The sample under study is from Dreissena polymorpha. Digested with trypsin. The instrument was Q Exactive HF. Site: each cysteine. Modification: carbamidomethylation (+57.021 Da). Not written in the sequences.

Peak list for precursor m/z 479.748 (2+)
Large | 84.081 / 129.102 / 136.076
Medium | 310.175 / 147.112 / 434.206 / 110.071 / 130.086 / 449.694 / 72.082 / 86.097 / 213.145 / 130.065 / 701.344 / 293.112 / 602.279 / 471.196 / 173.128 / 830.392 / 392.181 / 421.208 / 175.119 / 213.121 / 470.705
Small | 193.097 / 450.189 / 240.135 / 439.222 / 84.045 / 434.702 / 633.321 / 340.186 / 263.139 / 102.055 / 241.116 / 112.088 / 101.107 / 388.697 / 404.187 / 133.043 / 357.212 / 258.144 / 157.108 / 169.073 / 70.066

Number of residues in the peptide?
Length: 7 residues.

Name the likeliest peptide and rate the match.
KEVYEYK 99%

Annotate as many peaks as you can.
72.082 [imm(V)], 84.045 [imm(E-H2O)], 84.081 [imm(K-NH3)], 101.107 [a1], 102.055 [imm(E)], 129.102 [y1-H2O], 130.086 [y1-NH3], 136.076 [imm(Y)], 147.112 [y1], 240.135 [b2-H2O], 241.116 [b2-NH3], 258.144 [b2], 310.175 [y2], 340.186 [b3-NH3], 357.212 [b3], 392.181 [EVY internal], 421.208 [y3-H2O], 439.222 [y3], 602.279 [y4], 701.344 [y5], 830.392 [y6]

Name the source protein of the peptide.
Rho GDP-dissociation inhibitor (DPMN_025019, A0A9D4LPZ7), residues 9 to 15.